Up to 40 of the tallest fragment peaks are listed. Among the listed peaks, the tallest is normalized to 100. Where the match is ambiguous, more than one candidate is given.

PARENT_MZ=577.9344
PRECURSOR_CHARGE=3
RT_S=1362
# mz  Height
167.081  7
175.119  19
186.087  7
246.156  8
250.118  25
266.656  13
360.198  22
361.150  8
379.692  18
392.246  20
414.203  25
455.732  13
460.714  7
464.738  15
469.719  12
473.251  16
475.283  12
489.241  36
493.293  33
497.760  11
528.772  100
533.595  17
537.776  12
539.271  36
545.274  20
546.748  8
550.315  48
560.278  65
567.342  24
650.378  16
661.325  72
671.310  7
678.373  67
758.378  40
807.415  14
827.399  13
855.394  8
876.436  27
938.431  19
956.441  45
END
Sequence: [TMTpro]-STGQES[Phospho]PTAENAR, 0.99
Molecular formula: C60[13C]7H112N19[15N]2O30P; Explained intensity: 63%; Backbone bonds with an ion: 12 of 12; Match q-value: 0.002; Species: Homo sapiens; Measured neutral mass: 1730.781 Da; Order not fixed by the main ion series: none
Peaks accounted for:
175.119 y1
186.087 internal GQ
246.156 y2
360.198 y3
379.692 y7++
392.246 b1
414.203 y8-H3PO4++
475.283 b2-H2O
489.241 y4
493.293 b2
545.274 parent-H3PO4+++
550.315 b3
560.278 y5
650.378 a4
661.325 y6
678.373 b4
758.378 y7
807.415 b5
827.399 y8-H3PO4
876.436 b6-H3PO4
956.441 y9-H3PO4

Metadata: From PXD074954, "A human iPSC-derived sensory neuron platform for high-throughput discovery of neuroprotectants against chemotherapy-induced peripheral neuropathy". Derived from Homo sapiens. The sample: run type: fraction series; extract: Fe-NTA phosphopeptide enrichment; fraction: 7. Protease for the digest: trypsin. Instrument: Orbitrap Ascend, HCD.